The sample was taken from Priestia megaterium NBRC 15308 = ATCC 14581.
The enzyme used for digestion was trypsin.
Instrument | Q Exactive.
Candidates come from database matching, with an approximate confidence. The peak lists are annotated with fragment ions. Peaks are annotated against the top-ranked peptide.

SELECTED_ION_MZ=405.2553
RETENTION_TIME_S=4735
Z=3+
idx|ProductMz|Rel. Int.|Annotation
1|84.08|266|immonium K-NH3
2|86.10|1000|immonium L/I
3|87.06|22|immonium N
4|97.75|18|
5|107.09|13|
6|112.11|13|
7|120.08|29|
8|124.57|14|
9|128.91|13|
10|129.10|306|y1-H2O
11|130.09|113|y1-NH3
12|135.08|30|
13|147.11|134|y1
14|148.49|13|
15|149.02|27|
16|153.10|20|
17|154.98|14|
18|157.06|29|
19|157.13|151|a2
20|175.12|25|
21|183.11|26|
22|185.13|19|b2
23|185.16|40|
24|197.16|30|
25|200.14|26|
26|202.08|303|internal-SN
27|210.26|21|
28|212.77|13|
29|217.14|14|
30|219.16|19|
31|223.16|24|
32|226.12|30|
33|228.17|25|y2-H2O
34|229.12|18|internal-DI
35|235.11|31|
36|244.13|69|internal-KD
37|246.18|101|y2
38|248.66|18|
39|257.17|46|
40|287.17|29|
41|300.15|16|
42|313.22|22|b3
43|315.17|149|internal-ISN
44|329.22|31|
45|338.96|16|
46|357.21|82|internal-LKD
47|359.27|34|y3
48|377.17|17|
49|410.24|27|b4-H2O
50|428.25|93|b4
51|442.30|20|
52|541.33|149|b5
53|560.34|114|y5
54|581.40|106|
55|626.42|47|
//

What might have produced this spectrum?
ALKDIISNIVK (high, 99%)

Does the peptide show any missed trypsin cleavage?
1, after K3.